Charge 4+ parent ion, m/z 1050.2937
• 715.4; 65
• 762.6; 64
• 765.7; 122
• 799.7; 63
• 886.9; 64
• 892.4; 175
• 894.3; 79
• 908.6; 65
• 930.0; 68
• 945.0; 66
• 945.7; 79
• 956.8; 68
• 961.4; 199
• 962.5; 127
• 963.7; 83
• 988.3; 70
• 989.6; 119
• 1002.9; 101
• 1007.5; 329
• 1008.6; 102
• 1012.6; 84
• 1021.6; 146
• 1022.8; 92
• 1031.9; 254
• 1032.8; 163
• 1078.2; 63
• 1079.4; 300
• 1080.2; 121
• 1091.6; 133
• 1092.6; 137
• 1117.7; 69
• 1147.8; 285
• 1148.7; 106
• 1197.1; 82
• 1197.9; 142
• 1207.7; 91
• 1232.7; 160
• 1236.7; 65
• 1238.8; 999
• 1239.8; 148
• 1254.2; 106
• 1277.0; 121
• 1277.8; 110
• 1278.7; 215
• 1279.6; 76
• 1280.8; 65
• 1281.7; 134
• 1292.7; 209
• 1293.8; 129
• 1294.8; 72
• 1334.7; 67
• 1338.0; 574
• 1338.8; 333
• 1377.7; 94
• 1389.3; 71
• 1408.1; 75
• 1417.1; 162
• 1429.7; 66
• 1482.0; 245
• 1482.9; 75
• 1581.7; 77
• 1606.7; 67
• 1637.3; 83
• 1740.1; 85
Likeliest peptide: DAIK[Carboxymethyl]PNLVQSIEGTPALVHGGPFANIAHGC[Carbamidomethyl]NSILATETAR
Confidence: 30%
Precursor neutral mass: 4197.146 Da
Fragment matches: y13++ 715.4, y22+++ 765.7, y26+++ or b8-NH3 892.4, y28+++ 945.0, y9 961.4, y9 isotope 962.5, b19++ 1021.6, y21++ 1079.4, y22++ 1147.8, y23++ 1197.1, y12 1292.7, y12 isotope 1293.8, y26++ 1338.0, y28++ 1417.1, y13 1429.7

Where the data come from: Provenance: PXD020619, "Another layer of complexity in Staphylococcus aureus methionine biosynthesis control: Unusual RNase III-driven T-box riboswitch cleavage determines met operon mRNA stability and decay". Sample source (organism): Staphylococcus aureus subsp. aureus str. Newman. The enzyme used for digestion was trypsin. How were the ions fragmented? By CID. Fragment m/z values are accurate only to about 0.5.